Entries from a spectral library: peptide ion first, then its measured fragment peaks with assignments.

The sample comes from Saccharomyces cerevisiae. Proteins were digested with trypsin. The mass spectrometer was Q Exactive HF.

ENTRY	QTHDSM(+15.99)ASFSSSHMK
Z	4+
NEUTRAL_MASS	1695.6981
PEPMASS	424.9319
Peak;mass/charge;INTENSITY;assignment
1;120.081;1.00;imm F
2;123.056;0.03;
3;125.071;0.05;
4;128.071;0.05;
5;129.066;0.05;
6;129.102;0.50;y1-H2O
7;129.112;0.02;
8;130.050;0.11;
9;130.086;0.27;y1-NH3
10;131.081;0.04;
11;136.076;0.25;
12;140.071;0.02;
13;141.066;0.03;
14;144.065;0.02;
15;147.076;0.12;
16;147.113;0.27;y1
17;153.066;0.02;
18;156.077;0.06;
19;159.077;0.03;
20;162.091;0.08;
21;171.077;0.03;
22;171.113;0.05;
23;173.128;0.08;
24;175.072;0.04;
25;175.119;0.23;
26;178.086;0.30;
27;183.150;0.03;
28;185.092;0.06;
29;185.165;0.06;
30;189.102;0.03;
31;193.109;0.06;
32;197.129;0.03;
33;201.123;0.03;
34;204.134;0.02;
35;207.113;0.51;
36;213.123;0.03;
37;225.098;0.11;
38;231.150;0.04;
39;232.597;0.02;b4-H2O(2+)
40;234.145;0.03;
41;235.106;0.08;
42;240.135;0.02;
43;244.167;0.06;
44;249.160;0.05;
45;253.093;0.05;
46;265.153;0.02;
47;266.160;0.06;
48;267.109;0.07;
49;269.107;0.07;
50;276.114;0.20;b5-H2O(2+)
51;277.155;0.15;
52;278.154;0.13;y2
53;284.171;0.03;
54;287.116;0.02;
55;304.129;0.03;
56;312.130;0.10;SSH internal
57;322.148;0.02;
58;330.639;0.09;
59;338.657;0.02;y6(2+)
60;339.645;0.03;
61;340.626;0.02;
62;341.121;0.05;
63;349.632;0.07;b6-H2O(2+)
64;350.143;0.07;b3-NH3
65;356.137;0.03;SHM internal
66;371.166;0.06;
67;381.150;0.06;
68;383.158;0.08;
69;387.662;0.05;
70;388.157;0.03;
71;397.161;0.06;
72;399.160;0.11;SSSH internal
73;401.205;0.05;
74;404.678;0.02;
75;415.216;0.12;y3
76;419.661;0.02;
77;432.247;0.06;
78;439.227;0.02;
79;443.169;0.02;SSHM internal
80;464.194;0.02;b4-H2O
81;465.173;0.17;b4-NH3
82;502.250;0.11;y4
83;514.217;0.02;
84;518.230;0.09;
85;524.212;0.03;
86;529.298;0.27;
87;530.204;0.08;
88;534.196;0.21;
89;551.220;0.02;b5-H2O
90;552.205;0.22;b5-NH3
91;569.235;0.03;b5
92;589.276;0.20;y5
93;617.301;0.06;
94;635.240;0.03;
95;676.308;0.42;y6
96;678.300;0.06;
97;681.230;0.05;
98;699.239;0.08;b6-NH3
99;701.368;0.02;
100;823.376;0.09;y7
ID confidence: high

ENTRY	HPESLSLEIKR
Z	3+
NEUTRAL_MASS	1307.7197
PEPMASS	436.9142
Peak;mass/charge;INTENSITY;assignment
1;98.984;0.04;
2;101.071;0.30;
3;102.055;0.14;imm E
4;102.091;0.26;
5;110.071;0.82;imm H
6;110.077;0.03;
7;115.087;0.04;
8;116.071;0.04;
9;120.081;0.23;
10;123.117;0.08;
11;125.071;0.03;
12;126.055;0.04;
13;128.070;0.09;
14;128.107;0.12;
15;129.102;0.66;
16;130.086;0.34;
17;136.076;0.16;
18;138.055;0.03;
19;145.097;1.00;
20;147.113;0.45;
21;157.097;0.08;
22;159.077;0.11;
23;171.113;0.03;
24;173.092;0.40;
25;173.128;0.19;
26;175.086;0.03;
27;175.119;0.53;y1
28;183.113;0.04;
29;183.149;0.41;
30;185.092;0.04;
31;187.071;0.07;
32;187.143;0.03;
33;197.130;0.07;
34;199.107;0.15;
35;199.180;0.10;
36;201.123;0.10;
37;202.107;0.31;
38;211.144;0.19;
39;212.103;0.03;
40;215.139;0.04;
41;218.149;0.03;
42;226.119;0.13;
43;227.102;0.15;
44;227.175;0.04;
45;235.120;0.15;b2
46;242.152;0.03;
47;244.166;0.12;
48;260.195;0.10;
49;264.169;0.09;y4-H2O(2+)
50;268.165;0.04;
51;272.175;0.03;
52;286.185;0.07;y2-NH3
53;294.181;0.03;
54;300.671;0.05;
55;303.214;0.14;y2
56;314.134;0.08;PES internal
57;325.185;0.03;
58;335.728;0.03;
59;339.202;0.16;
60;342.231;0.04;
61;346.150;0.11;b3-H2O
62;347.230;0.03;
63;350.223;0.73;
64;361.243;0.12;
65;375.243;0.16;
66;401.212;0.03;
67;402.282;0.05;
68;416.297;0.19;y3
69;422.240;0.09;
70;433.185;0.04;b4-H2O
71;440.251;0.14;
72;451.194;0.10;b4
73;471.290;0.08;
74;472.277;0.11;
75;489.303;0.28;
76;525.332;0.03;
77;527.332;0.04;y4-H2O
78;536.279;0.04;a5
79;545.341;0.29;y4
80;546.266;0.08;b5-H2O
81;553.334;0.03;
82;564.280;0.08;b5
83;576.315;0.09;
84;586.369;0.11;
85;587.377;0.11;
86;600.333;0.09;
87;602.386;0.31;
88;615.283;0.06;
89;633.302;0.10;b6-H2O
90;651.306;0.03;b6
91;658.427;0.14;y5
92;673.383;0.04;
93;681.427;0.05;
94;686.386;0.03;
95;687.392;0.04;
96;699.438;0.58;
97;745.456;0.16;y6
98;749.479;0.04;
99;760.422;0.08;
100;945.563;0.09;y8
ID confidence: high

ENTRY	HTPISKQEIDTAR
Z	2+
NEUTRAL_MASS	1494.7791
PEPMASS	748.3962
Peak;mass/charge;INTENSITY;assignment
1;110.071;0.71;imm H
2;122.071;0.02;
3;129.102;0.06;
4;138.066;0.02;
5;159.076;0.03;
6;166.097;0.28;
7;167.091;0.05;
8;175.119;0.11;y1
9;178.061;0.02;
10;181.097;0.03;TP-H2O internal
11;183.149;0.12;PI-CO internal
12;193.108;0.07;
13;194.092;0.10;
14;195.087;0.32;
15;199.108;0.02;TP internal
16;209.091;0.06;
17;211.119;0.22;a2
18;211.144;0.05;PI internal
19;214.118;0.01;
20;216.134;0.08;SK internal
21;221.102;0.05;b2-H2O
22;222.088;0.02;
23;239.113;0.89;b2
24;242.114;0.04;
25;246.156;0.02;y2
26;260.123;0.05;
27;298.176;0.04;PIS internal
28;303.178;0.02;
29;318.156;0.02;b3-H2O
30;347.203;0.34;y3
31;403.247;0.02;
32;426.272;0.03;PISK internal
33;431.242;0.02;b4-H2O
34;445.207;0.02;y4-NH3
35;449.253;0.02;b4
36;462.232;0.05;y4
37;480.760;0.02;y8(2+)
38;524.276;0.09;y9(2+)
39;530.258;0.02;
40;554.324;0.01;
41;575.314;0.08;y5
42;580.818;0.02;y10(2+)
43;620.339;0.03;y11-H2O(2+)
44;629.342;0.26;y11(2+)
45;646.364;0.02;b6-H2O
46;670.860;0.02;y12-H2O(2+)
47;679.865;0.06;y12(2+)
48;683.370;0.02;PISKQE internal
49;684.859;0.05;
50;686.349;0.01;y6-H2O
51;701.343;0.01;
52;704.355;0.10;y6
53;708.865;0.02;
54;717.380;0.02;
55;726.383;0.02;
56;730.389;0.02;
57;730.886;0.04;
58;731.376;0.03;
59;739.390;0.40;precursor-H2O(2+)
60;796.455;0.02;
61;814.401;0.03;y7-H2O
62;815.390;0.04;y7-NH3
63;832.413;0.18;y7
64;911.484;0.02;
65;919.416;0.02;
66;960.510;0.10;y8
67;1019.467;0.01;
68;1020.470;0.02;
69;1029.533;0.01;y9-H2O
70;1030.520;0.01;y9-NH3
71;1047.542;0.29;y9
72;1121.510;0.02;
73;1131.571;0.03;b10-H2O
74;1160.626;0.06;y10
75;1213.657;0.02;
76;1239.669;0.05;y11-H2O
77;1240.655;0.05;y11-NH3
78;1257.679;1.00;y11
79;1358.720;0.04;y12
80;1368.717;0.08;
ID confidence: high